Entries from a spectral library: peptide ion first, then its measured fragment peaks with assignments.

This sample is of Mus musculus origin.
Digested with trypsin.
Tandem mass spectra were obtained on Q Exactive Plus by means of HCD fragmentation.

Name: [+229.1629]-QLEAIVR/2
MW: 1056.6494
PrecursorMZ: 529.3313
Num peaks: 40
101.07 9 immonium Q
104.07 8
110.07 14
112.09 8 immonium R-NH3
116.07 8
122.08 22
132.07 18
136.08 29
142.10 9
158.09 19 y1-NH3
171.08 8
175.12 100 y1
188.10 13
230.17 69 intact tag
248.18 13
257.16 16 y2-NH3
263.15 11
271.18 8
299.13 33
314.17 10 LEA internal
330.23 17 a1
343.25 9
358.23 25 b1
376.27 17
389.25 11
456.34 9
458.31 22 y4
471.31 15 b2
502.33 9
532.36 16
600.35 44 b3
603.38 9
646.45 7
671.39 62 b4
700.43 16 y6
766.44 9
784.47 26 b5
899.53 16
900.53 33
938.49 8
P(correct): 0.99

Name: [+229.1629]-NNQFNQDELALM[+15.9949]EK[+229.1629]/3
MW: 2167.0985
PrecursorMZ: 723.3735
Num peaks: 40
102.06 13 immonium E
110.07 19
120.08 30 immonium F
136.08 39
175.12 24
180.10 8
197.13 7
226.08 7
230.17 100 intact tag
244.09 12 QD internal
245.08 12 DE internal
248.18 15
326.68 8 y3(2+)
336.17 7
341.11 7
344.21 10 b1
358.14 7 NQD internal
376.27 89 y1
458.25 13 b2
473.26 9
475.34 9
487.31 10 y2-H2O
488.25 9
505.32 34 y2
537.24 9
537.78 15
558.32 8 a3
586.31 36 b3
588.35 30 y3-CH4SO
652.35 18 y3
661.41 7
701.44 19 y4-CH4SO
705.38 7 a4
733.38 28 b4
765.43 14 y4
772.47 17 y5-CH4SO
836.47 8 y5
847.42 18 b5
1090.51 11 b7
1219.55 13 b8
P(correct): 0.99

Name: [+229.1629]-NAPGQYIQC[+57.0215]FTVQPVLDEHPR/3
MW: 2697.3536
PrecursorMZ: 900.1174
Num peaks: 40
101.07 18 immonium Q
110.07 12 immonium H
120.08 29 immonium F
133.04 17 immonium C(cam)
136.08 90 immonium Y
169.13 14
175.12 17 y1
230.17 21 intact tag
242.15 12 IQ internal
255.14 13 y2-NH3
272.07 12
272.17 39 y2
280.11 13
283.14 11 PGQ internal
289.10 14 QC[+57.0215] internal
293.68 11
344.21 25 b1
349.19 14
387.25 18 a2
391.14 34
409.23 30 y3
415.25 77 b2
430.73 31
487.27 11
538.27 54 y4
569.32 12 b4
631.31 14
653.30 14 y5
669.39 12 a5
697.38 100 b5
766.38 16 y6
832.45 16 a6
860.44 91 b6
962.50 86 y8
973.53 48 b7
1073.53 17 y9-NH3
1090.56 18 y9
1101.59 32 b8
1189.63 14 y10
1290.68 13 y11
P(correct): 0.99